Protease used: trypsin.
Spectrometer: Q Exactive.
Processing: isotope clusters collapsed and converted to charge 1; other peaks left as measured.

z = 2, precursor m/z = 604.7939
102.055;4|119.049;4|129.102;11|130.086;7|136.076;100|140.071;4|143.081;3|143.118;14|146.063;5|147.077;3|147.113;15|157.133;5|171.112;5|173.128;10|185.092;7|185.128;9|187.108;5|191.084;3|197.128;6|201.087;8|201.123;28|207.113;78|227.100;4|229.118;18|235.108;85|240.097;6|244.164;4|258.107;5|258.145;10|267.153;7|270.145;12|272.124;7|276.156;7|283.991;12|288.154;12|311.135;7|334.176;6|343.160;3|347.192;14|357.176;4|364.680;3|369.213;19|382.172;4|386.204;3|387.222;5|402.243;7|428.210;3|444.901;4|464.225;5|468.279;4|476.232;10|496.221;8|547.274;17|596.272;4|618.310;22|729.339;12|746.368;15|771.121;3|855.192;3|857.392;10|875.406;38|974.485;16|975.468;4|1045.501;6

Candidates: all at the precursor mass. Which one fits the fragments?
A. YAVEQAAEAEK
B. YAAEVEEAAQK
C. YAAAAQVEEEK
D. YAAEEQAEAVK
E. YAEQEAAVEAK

YAVEQAAEAEK, labeled A. Series b and y, matched ions: 11 for A, 4 for B, 5 for C, 4 for D and 5 for E.

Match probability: 0.99
Ions assigned:
102.055 imm(E)
129.102 y1-H2O+
130.086 y1-NH3+
136.076 imm(Y)
143.081 internal-AA
143.118 internal-AV-CO
147.113 y1+
171.112 internal-AV
201.087 internal-AE
201.123 internal-VE-CO
207.113 a2+
229.118 internal-VE
235.108 b2+
240.097 internal-EQ-H2O
258.107 internal-EQ
258.145 y2-H2O+
272.124 internal-AAE
276.156 y2+
334.176 b3+
343.160 internal-AAEA
347.192 y3+
357.176 internal-VEQ
364.680 y7-H2O++
476.232 y4+
547.274 y5+
618.310 y6+
729.339 y7-NH3+
746.368 y7+
857.392 y8-H2O+
875.406 y8+
974.485 y9+